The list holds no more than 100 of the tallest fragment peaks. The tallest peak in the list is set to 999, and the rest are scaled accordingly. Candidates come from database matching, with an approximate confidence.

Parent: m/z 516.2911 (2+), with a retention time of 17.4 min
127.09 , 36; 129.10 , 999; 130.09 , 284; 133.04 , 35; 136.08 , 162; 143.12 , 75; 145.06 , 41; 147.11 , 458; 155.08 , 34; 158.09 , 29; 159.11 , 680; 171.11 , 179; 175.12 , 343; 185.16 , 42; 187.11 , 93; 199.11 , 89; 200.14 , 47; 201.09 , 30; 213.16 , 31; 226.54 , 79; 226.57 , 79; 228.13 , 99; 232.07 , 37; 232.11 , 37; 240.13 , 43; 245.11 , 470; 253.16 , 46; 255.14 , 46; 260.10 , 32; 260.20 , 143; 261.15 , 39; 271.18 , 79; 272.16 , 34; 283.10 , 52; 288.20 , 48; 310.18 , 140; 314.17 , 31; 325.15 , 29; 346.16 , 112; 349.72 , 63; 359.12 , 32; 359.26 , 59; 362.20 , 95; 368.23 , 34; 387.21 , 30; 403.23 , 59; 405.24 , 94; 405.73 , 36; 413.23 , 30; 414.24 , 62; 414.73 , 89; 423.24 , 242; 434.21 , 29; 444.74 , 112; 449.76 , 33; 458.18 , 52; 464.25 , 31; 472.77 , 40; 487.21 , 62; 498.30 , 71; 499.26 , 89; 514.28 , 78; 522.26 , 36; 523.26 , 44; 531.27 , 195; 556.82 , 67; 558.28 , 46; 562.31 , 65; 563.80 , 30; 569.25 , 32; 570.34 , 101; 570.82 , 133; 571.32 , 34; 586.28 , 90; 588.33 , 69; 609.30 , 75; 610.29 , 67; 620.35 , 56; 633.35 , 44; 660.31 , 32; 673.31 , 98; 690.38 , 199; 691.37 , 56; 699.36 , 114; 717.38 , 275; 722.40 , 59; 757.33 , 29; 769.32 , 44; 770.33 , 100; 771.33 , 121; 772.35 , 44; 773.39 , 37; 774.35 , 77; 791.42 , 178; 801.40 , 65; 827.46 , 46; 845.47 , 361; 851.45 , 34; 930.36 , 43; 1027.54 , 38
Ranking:
1) SVKENDVLK [near certain, 99%]
Chemical formula: C44H78N12O16 | Calculated monoisotopic mass: 1030.5659 Da | Precursor error: +1.7 ppm | Intensity explained: 41% | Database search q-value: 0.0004 | Taxon: Fervidobacterium pennivorans
Identified fragments:
129.10,y1-18
159.11,a2
147.11,y1
845.47,y7
130.09,y1-17
717.38,y6
423.24,y7^2
260.20,y2
699.36,y6-18
673.31,b6
187.11,b2
414.73,y7-17^2
588.33,y5
414.24,y7-18^2
359.26,y3
558.28,b5
827.46,y7-18
472.77,y8^2
359.12,END internal

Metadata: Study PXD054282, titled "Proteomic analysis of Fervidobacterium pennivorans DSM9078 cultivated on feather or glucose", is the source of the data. The origin of the sample is Fervidobacterium pennivorans DSM 9078. Recorded for this sample: strain: DSM 9078; genome: CP003260. The digest was prepared with trypsin. The data come from Orbitrap Exploris 480.